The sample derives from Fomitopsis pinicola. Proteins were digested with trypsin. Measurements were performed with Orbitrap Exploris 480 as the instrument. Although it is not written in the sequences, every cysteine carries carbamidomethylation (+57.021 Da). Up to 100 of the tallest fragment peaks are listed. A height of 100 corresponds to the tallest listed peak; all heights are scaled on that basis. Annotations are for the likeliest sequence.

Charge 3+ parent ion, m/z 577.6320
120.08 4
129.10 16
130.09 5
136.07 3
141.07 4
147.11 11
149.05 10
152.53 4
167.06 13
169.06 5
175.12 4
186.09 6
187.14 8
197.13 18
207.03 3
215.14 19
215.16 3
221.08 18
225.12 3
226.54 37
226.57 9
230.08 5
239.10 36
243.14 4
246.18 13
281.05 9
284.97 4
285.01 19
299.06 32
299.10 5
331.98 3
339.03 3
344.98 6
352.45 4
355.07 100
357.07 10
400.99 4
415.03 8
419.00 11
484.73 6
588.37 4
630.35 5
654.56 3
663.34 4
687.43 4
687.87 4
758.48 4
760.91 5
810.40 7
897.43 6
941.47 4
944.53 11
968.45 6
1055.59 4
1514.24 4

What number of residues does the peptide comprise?
Its length is 16 residues.

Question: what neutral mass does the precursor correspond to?
1729.874 Da, i.e. (m/z − 1.00728) × 3.

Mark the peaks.
129.10 -> y1-H2O | 130.09 -> y1-NH3 | 147.11 -> y1 | 215.14 -> a2 | 225.12 -> b2-H2O | 243.14 -> b2 | 246.18 -> y2 | 588.37 -> y5 | 630.35 -> y12^2+ | 687.43 -> y6 | 687.87 -> y13^2+ | 758.48 -> y7 | 944.53 -> y9 | 1055.59 -> y10-H2O

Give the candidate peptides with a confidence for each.
ELNDSVEGEAVVKDVK (99%)

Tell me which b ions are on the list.
b2.

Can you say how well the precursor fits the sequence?
+0.4 ppm, based on a calculated m/z of 577.6317.

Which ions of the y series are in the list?
y1, y2, y5, y6, y7, y9, y12 and y13.

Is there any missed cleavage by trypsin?
Uncut after K13; total 1.